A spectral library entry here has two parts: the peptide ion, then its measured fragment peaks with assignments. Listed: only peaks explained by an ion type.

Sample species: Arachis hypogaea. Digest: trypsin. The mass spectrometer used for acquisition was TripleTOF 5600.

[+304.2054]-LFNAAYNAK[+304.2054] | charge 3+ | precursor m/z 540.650
136.076 100 imm Y
305.210 31 whole tag
418.298 45 b1
451.318 76 y1
522.353 16 y2
565.368 18 b2
619.364 11 y3-NH3
636.393 12 y3
679.407 31 b3
732.430 7 b4-H2O
750.449 19 b4
821.483 13 b5
Est. probability: 0.99

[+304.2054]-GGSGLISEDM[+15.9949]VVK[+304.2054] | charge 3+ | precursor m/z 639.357
332.106 16 SED internal
362.227 8 b1
451.310 100 y1
506.283 13 b3
550.384 42 y2
563.305 20 b4
648.399 23 a5
649.448 13 y3
676.395 49 b5
761.476 6 a6
789.474 34 b6
858.500 14 b7-H2O
876.520 6 b7
Est. probability: 0.99

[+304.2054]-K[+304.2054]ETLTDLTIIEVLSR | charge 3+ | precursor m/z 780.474
175.119 7 y1
245.123 2 y2-NH3
262.152 2 y2
358.212 2 y3-NH3
369.259 5 b1(2+)
375.235 2 y3
474.309 4 y4
475.302 5 b3-H2O(2+)
540.845 5 b4(2+)
603.352 9 y5
716.428 14 y6
774.454 2 p-H2O(3+)
829.505 7 y7
866.552 7 b2
930.569 16 y8
939.599 2 a3
967.606 7 b3
1043.647 9 y9
1158.672 5 y10
1163.729 2 b5-H2O
1181.740 3 b5
1259.719 5 y11
1296.766 24 b6
1372.820 2 y12
1409.844 8 b7
1473.855 3 y13
1492.889 10 b8-H2O
1510.911 5 b8
1605.951 2 b9-H2O
1623.995 4 b9
1866.116 3 b11
2339.394 100 p
Est. probability: 0.99